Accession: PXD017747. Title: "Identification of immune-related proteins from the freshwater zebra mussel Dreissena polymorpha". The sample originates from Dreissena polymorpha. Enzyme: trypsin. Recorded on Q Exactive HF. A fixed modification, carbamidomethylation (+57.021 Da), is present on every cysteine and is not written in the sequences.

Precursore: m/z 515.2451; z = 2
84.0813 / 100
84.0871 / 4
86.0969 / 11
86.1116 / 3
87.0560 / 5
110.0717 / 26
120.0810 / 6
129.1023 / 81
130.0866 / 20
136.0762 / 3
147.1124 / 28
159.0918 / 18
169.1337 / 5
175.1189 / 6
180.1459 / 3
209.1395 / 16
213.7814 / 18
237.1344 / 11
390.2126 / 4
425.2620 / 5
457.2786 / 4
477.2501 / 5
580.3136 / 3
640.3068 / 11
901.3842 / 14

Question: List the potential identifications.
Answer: KTCYSGWK (confidence 0.99)

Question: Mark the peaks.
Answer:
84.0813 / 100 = K-NH3 immonium
84.0871 / 4 = ?
86.0969 / 11 = ?
86.1116 / 3 = ?
87.0560 / 5 = ?
110.0717 / 26 = ?
120.0810 / 6 = ?
129.1023 / 81 = y1-H2O+
130.0866 / 20 = y1-NH3+
136.0762 / 3 = Y immonium
147.1124 / 28 = y1+
159.0918 / 18 = W immonium
169.1337 / 5 = ?
175.1189 / 6 = ?
180.1459 / 3 = ?
209.1395 / 16 = ?
213.7814 / 18 = ?
237.1344 / 11 = ?
390.2126 / 4 = y3+
425.2620 / 5 = ?
457.2786 / 4 = ?
477.2501 / 5 = ?
580.3136 / 3 = ?
640.3068 / 11 = y5+
901.3842 / 14 = y7+